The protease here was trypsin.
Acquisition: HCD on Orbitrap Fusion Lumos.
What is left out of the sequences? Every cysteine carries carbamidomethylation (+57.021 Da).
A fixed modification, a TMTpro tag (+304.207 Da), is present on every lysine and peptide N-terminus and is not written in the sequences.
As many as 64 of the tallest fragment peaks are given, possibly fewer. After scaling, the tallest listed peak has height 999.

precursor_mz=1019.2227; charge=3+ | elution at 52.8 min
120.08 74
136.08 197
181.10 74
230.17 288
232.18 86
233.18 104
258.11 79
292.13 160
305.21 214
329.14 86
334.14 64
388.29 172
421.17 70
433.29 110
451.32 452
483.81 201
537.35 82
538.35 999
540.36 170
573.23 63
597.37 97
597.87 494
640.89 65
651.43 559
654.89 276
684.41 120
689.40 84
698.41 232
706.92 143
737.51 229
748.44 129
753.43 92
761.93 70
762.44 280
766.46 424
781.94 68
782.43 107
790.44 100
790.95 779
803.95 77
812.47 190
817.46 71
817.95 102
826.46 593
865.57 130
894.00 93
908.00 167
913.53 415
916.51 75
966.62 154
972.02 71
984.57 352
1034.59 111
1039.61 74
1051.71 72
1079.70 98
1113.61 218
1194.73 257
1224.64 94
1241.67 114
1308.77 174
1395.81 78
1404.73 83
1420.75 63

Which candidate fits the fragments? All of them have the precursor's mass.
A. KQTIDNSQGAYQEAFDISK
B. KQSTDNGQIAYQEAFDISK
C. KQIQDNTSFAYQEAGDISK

Select A (KQTIDNSQGAYQEAFDISK). Matched b and y ions stand at 27 for A, 16 for B and 8 for C.

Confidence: secure
Fragment matches: 451.32 [y1]; 538.35 [y2]; 651.43 [y3]; 766.46 [y4]; 913.53 [y5]; 984.57 [y6]; 1113.61 [y7]; 1241.67 [y8]; 1404.73 [y9]; 737.51 [b1]; 865.57 [b2]; 433.29 [b2++]; 966.62 [b3]; 483.81 [b3++]; 1079.70 [b4]; 540.36 [b4++]; 1194.73 [b5]; 597.87 [b5++]; 1308.77 [b6]; 654.89 [b6++]; 1395.81 [b7]; 698.41 [b7++]; 762.44 [b8++]; 790.95 [b9++]; 826.46 [b10++]; 908.00 [b11++]; 972.02 [b12++]; 1224.64 [y8-NH3]; 689.40 [b7-H2O++]; 753.43 [b8-H2O++]; 781.94 [b9-H2O++]; 782.43 [b9-NH3++]; 817.46 [b10-H2O++]; 817.95 [b10-NH3++]; 1051.71 [a4]; 258.11 [internal QE]; 292.13 [internal YQ]; 329.14 [internal QEA]; 334.14 [internal AFD]; 421.17 [internal YQE]; 120.08 [immonium F]; 136.08 [immonium Y]; 305.21 [cleaved tag]